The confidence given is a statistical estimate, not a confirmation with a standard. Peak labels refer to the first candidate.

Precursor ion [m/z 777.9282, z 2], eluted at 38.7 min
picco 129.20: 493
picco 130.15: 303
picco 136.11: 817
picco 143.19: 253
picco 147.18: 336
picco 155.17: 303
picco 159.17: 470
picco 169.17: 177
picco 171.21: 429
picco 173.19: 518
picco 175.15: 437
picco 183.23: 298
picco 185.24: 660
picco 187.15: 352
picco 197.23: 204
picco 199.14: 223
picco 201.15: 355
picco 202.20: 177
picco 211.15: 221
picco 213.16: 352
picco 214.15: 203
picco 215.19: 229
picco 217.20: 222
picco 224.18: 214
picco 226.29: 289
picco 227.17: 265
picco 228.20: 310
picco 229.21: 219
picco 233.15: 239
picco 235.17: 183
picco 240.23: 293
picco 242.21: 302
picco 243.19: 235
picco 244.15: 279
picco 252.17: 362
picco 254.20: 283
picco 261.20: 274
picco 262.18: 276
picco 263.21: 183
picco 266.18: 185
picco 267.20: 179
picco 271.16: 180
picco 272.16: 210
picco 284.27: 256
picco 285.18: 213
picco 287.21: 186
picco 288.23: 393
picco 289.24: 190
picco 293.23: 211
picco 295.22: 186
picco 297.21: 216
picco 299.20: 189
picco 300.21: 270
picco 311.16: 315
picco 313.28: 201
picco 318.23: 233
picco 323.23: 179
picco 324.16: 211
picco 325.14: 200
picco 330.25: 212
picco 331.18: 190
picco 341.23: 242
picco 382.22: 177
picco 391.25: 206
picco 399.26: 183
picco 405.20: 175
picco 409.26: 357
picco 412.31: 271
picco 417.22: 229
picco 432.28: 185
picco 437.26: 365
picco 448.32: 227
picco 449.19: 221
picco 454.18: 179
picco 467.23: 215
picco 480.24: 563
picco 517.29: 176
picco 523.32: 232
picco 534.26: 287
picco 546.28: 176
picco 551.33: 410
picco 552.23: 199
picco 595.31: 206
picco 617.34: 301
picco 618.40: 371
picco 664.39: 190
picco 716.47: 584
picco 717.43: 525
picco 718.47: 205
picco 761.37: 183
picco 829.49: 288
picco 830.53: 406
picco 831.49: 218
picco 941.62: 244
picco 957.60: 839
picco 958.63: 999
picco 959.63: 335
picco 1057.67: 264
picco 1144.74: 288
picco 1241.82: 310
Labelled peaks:
- y1 +R, 175.15
- y2 +L, 288.23
- y3 +E, 417.22
- y4 +E, 546.28
- y5 +A, 617.34
- y6 +V, 716.47
- y7 +I, 829.49
- y8 +Q, 957.60
- b2 +LG, 171.21
- b5 +SGP, 412.31
- y3-H2O, 399.26
- b3-H2O, 240.23
- b4-H2O, 297.21
- a2, 143.19
- a4, 287.21
Top hit: LGSGPSVQIVAEELR
How sure: strong
PTMs: none
Formula: C67H115N19O23
Theoretical neutral mass: 1553.8413 Da
Precursor mass error: +0.3 ppm
Explained intensity: 17%
Cleavages seen: 10 of 14
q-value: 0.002
From protein: Double-stranded RNA-binding protein Staufen homolog 2 isoform X1 (LOC551666, A0A7M7GS10)
Protein's organism: Apis mellifera
Order not fixed by the main ion series: L1-G2, S3-P5, S6-V7

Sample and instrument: Sampled organism(s): Apis mellifera. Cleavage enzyme: trypsin. The instrument in this experiment was Orbitrap Exploris 240; ions were fragmented by HCD. Expect fragment mass errors of up to 0.5 m/z.